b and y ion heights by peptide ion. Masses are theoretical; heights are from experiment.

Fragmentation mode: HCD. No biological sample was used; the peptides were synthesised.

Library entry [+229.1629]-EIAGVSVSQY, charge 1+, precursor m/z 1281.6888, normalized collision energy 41
-----
ion 359.213: 100 [b1]
ion 472.297: 44 [b2]
ion 543.334: 43 [b3]
ion 600.355: 68 [b4]
ion 699.424: 18 [b5]
ion 786.456: 12 [b6]
-----

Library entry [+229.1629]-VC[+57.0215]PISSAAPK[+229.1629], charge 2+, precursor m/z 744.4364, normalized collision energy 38
-----
ion 329.239: 40 [b1]
ion 376.276: 13 [y1]
ion 473.328: 100 [y2]
ion 489.269: 41 [b2]
ion 544.366: 17 [y3]
ion 580.321: 2 [y9 2+]
ion 586.322: 3 [b3]
ion 615.403: 9 [y4]
ion 699.406: 10 [b4]
ion 702.435: 10 [y5]
ion 786.438: 6 [b5]
ion 789.467: 17 [y6]
ion 873.470: 7 [b6]
ion 902.551: 2 [y7]
ion 944.507: 12 [b7]
ion 999.604: 14 [y8]
ion 1015.544: 16 [b8]
ion 1159.634: 7 [y9]
-----

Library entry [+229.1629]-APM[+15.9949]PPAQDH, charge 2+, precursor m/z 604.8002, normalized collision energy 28
-----
ion 156.077: 100 [y1]
ion 271.104: 48 [y2]
ion 301.207: 43 [b1]
ion 399.162: 12 [y3]
ion 454.700: 9 [y8 2+]
ion 545.295: 74 [b3]
ion 567.252: 12 [y5]
ion 642.348: 7 [b4]
ion 664.305: 64 [y6]
ion 810.438: 27 [b6]
ion 908.393: 36 [y8]
ion 938.497: 47 [b7]
ion 1053.524: 84 [b8]
-----

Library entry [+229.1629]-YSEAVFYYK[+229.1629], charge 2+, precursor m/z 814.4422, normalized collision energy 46
-----
ion 376.276: 27 [y1]
ion 393.234: 41 [b1]
ion 480.266: 33 [b2]
ion 539.339: 19 [y2]
ion 609.308: 100 [b3]
ion 680.345: 74 [b4]
ion 702.402: 8 [y3]
ion 779.414: 25 [b5]
ion 849.471: 4 [y4]
ion 926.482: 6 [b6]
-----

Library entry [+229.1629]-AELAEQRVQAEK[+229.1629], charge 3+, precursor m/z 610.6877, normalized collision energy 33
-----
ion 376.276: 12 [y1]
ion 430.250: 6 [b2]
ion 505.318: 6 [y2]
ion 514.290: 12 [b7 2+]
ion 543.334: 6 [b3]
ion 544.325: 100 [y7 2+]
ion 576.355: 12 [y3]
ion 614.371: 12 [b4]
ion 644.365: 6 [y9 2+]
ion 700.907: 12 [y10 2+]
ion 704.414: 6 [y4]
ion 743.414: 31 [b5]
ion 765.428: 6 [y11 2+]
-----

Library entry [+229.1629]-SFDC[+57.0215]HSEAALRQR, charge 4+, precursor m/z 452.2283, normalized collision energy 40
-----
ion 175.119: 48 [y1]
ion 286.685: 2 [y4 2+]
ion 303.178: 16 [y2]
ion 317.202: 33 [b1]
ion 322.204: 4 [y5 2+]
ion 356.528: 9 [y9 3+]
ion 357.722: 23 [y6 2+]
ion 422.243: 12 [y7 2+]
ion 438.697: 4 [b5 2+]
ion 459.279: 2 [y3]
ion 464.271: 30 [b2]
ion 465.759: 71 [y8 2+]
ion 482.213: 5 [b6 2+]
ion 534.289: 12 [y9 2+]
ion 546.734: 5 [b7 2+]
ion 572.363: 3 [y4]
ion 579.298: 100 [b3]
ion 582.253: 2 [b8 2+]
ion 614.304: 4 [y10 2+]
ion 671.818: 3 [y11 2+]
ion 714.437: 4 [y6]
ion 739.328: 19 [b4]
ion 843.480: 2 [y7]
ion 930.512: 2 [y8]
-----

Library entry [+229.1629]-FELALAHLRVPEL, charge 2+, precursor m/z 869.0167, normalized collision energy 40
-----
ion 358.197: 18 [y3]
ion 377.239: 46 [b1]
ion 506.281: 100 [b2]
ion 562.837: 7 [b8 2+]
ion 613.367: 14 [y5]
ion 619.365: 46 [b3]
ion 640.887: 27 [b9 2+]
ion 690.402: 78 [b4]
ion 726.451: 8 [y6]
ion 803.486: 59 [b5]
ion 863.510: 14 [y7]
ion 874.524: 72 [b6]
ion 934.547: 21 [y8]
ion 1011.582: 11 [b7]
ion 1047.631: 10 [y9]
ion 1118.668: 22 [y10]
ion 1124.667: 10 [b8]
ion 1231.752: 15 [y11]
-----

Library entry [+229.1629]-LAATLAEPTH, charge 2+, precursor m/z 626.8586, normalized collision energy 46
-----
ion 156.077: 100 [y1]
ion 257.124: 17 [y2]
ion 343.254: 27 [b1]
ion 354.177: 8 [y3]
ion 414.291: 32 [b2]
ion 485.328: 35 [b3]
ion 586.376: 56 [b4]
ion 699.460: 24 [b5]
ion 770.497: 14 [b6]
ion 899.540: 4 [b7]
-----

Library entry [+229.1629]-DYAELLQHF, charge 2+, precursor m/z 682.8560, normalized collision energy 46
-----
ion 303.145: 11 [y2]
ion 345.197: 24 [b1]
ion 508.260: 27 [b2]
ion 579.298: 40 [b3]
ion 708.340: 100 [b4]
ion 821.424: 24 [b5]
ion 934.508: 3 [b6]
-----

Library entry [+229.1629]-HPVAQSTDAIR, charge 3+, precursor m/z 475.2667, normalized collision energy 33
-----
ion 175.119: 14 [y1]
ion 184.118: 3 [b1 2+]
ion 232.645: 9 [b2 2+]
ion 282.179: 31 [b3 2+]
ion 288.161: 1 [y5 2+]
ion 288.203: 4 [y2]
ion 317.697: 30 [b4 2+]
ion 359.240: 24 [y3]
ion 367.229: 100 [b1]
ion 381.727: 13 [b5 2+]
ion 425.243: 2 [b6 2+]
ion 464.282: 5 [b2]
ion 474.267: 15 [y4]
ion 475.766: 3 [b7 2+]
ion 529.285: 5 [y10 2+]
ion 533.280: 2 [b8 2+]
ion 563.350: 21 [b3]
ion 575.315: 18 [y5]
ion 634.387: 20 [b4]
ion 662.347: 53 [y6]
ion 762.446: 2 [b5]
ion 790.405: 21 [y7]
ion 861.442: 44 [y8]
ion 960.511: 2 [y9]
-----